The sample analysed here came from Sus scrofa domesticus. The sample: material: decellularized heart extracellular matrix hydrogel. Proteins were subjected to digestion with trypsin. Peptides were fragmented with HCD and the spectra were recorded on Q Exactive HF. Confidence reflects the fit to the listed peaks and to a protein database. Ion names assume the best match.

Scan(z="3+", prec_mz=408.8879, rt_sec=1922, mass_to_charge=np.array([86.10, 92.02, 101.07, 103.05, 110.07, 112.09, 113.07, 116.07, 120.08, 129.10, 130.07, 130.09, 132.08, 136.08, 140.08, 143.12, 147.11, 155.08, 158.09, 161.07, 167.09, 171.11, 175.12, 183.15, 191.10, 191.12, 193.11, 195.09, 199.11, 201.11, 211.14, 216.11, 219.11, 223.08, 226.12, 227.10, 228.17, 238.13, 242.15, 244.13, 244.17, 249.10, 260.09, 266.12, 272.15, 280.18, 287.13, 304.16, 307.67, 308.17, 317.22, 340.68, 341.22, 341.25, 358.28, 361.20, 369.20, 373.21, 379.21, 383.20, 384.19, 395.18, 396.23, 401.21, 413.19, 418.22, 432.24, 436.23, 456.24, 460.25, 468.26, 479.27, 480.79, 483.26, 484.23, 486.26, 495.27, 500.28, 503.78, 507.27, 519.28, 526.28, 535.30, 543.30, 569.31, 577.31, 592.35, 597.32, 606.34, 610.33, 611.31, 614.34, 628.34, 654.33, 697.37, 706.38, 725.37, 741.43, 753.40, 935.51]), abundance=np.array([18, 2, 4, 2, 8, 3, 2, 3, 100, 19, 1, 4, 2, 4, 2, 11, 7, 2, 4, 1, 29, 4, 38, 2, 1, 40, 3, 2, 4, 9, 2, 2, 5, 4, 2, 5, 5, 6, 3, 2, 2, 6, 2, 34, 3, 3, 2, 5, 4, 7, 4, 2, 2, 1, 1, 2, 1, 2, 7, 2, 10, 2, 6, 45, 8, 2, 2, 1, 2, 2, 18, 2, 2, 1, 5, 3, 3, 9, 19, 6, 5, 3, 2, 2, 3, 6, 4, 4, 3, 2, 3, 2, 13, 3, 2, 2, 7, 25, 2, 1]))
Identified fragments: 175.12: y1; 304.16: y2; 401.21: y3; 201.11: y3 2+; 500.28: y4; 628.34: y5; 741.43: y6; 935.51: y7; 468.26: y7 2+; 503.78: y8 2+; 577.31: y9 2+; 219.11: b2; 484.23: b4; 597.32: b5; 725.37: b6; 158.09: y1-NH3; 287.13: y2-NH3; 383.20: y3-H2O; 384.19: y3-NH3; 483.26: y4-NH3; 610.33: y5-H2O; 611.31: y5-NH3; 191.12: a2; 456.24: a4; 697.37: a6; 199.11: int PE-CO; 227.10: int PE; 238.13: int AH[Carbamidomethyl]-CO; 242.15: int LQ; 266.12: int AH[Carbamidomethyl]; 280.18: int H[Carbamidomethyl]L-CO; 308.17: int H[Carbamidomethyl]L; 341.22: int LQV; 379.21: int AH[Carbamidomethyl]L; 413.19: int FAH[Carbamidomethyl]; 436.23: int H[Carbamidomethyl]LQ; 507.27: int AH[Carbamidomethyl]LQ; 526.28: int FAH[Carbamidomethyl]L; 535.30: int H[Carbamidomethyl]LQV; 86.10: L/I immonium; 101.07: Q immonium; 110.07: H immonium; 112.09: R-NH3 immonium; 120.08: F immonium
Rank 1: AFAH[Carbamidomethyl]LQVPER
Certainty: 0.90
Mods: carbamidomethylation on H4
Monoisotopic mass: 1223.6411 Da
Precursor error: +0.6 ppm
Cleavages seen: 9 of 9
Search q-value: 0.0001